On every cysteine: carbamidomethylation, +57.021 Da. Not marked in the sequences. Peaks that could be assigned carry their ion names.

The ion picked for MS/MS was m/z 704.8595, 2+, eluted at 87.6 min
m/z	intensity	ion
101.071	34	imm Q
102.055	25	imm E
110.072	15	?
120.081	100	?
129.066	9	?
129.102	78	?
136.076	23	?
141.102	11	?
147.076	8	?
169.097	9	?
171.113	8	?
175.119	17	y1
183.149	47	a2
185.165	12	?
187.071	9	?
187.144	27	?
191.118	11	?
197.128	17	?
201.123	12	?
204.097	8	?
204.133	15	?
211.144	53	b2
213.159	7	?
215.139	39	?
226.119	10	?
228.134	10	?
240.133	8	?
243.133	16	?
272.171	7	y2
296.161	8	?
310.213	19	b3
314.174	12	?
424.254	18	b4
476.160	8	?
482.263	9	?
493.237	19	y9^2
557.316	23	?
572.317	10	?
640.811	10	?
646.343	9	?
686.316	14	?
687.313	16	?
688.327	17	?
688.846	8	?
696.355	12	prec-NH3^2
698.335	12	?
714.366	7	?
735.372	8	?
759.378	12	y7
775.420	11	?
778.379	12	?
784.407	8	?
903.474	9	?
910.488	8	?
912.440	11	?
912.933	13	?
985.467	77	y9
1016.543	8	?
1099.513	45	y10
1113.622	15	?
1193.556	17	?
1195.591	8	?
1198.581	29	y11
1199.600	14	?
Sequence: PLVNPESQQGSPR - 99%
Chemical formula: C59H97N19O21
Mass error: -4.4 ppm
Intensity explained: 35%
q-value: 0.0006
Observed mass: 1407.704 Da
Cleavage: one end was not made by the enzyme

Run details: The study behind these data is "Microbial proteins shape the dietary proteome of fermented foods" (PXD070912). Sample details: material: tempeh; extract: SDS lysate, S-Trap tryptic peptides. The sample was digested using trypsin. Data were collected with HCD fragmentation on Orbitrap Exploris 480.